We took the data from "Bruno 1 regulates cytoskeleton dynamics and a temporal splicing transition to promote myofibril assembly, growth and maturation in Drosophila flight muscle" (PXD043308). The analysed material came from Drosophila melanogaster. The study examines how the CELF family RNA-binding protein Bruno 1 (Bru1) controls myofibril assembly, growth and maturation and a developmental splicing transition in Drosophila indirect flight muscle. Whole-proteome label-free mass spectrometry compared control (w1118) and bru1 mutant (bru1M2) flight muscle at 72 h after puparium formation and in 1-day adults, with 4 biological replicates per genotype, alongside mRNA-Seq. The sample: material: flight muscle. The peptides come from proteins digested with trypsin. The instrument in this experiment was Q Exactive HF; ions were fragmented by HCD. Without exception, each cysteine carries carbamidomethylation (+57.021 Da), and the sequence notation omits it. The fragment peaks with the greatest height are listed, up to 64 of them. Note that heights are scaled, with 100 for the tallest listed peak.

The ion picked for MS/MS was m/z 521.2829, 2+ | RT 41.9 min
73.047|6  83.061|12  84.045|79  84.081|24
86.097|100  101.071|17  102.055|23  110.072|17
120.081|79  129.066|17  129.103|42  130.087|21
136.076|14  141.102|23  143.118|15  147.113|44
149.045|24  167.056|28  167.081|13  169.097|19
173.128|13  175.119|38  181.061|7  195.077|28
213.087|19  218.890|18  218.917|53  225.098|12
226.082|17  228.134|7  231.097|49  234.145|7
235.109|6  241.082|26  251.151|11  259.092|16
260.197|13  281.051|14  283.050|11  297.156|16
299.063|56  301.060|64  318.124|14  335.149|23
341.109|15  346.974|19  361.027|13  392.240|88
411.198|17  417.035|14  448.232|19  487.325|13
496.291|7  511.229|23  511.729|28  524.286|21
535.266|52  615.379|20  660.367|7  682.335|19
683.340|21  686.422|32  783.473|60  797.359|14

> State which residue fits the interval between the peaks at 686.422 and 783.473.
The separation is 97.051, consistent with proline (P) at residue mass 97.053.

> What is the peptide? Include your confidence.
EEPAQNILK - near certain, 99%

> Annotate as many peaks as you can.
86.097 -> imm. L/I, 392.240 -> y7²⁺, 84.045 -> imm. E-H2O, 783.473 -> y7, 231.097 -> a2, 147.113 -> y1, 129.103 -> y1-H2O, 686.422 -> y6, 241.082 -> b2-H2O, 84.081 -> imm. K-NH3, 102.055 -> a1, 130.087 -> y1-NH3, 524.286 -> PAQNI internal, 615.379 -> y5, 411.198 -> PAQN internal, 101.071 -> imm. Q, 259.092 -> b2, 297.156 -> PAQ internal, 487.325 -> y4, 260.197 -> y2

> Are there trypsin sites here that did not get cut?
No.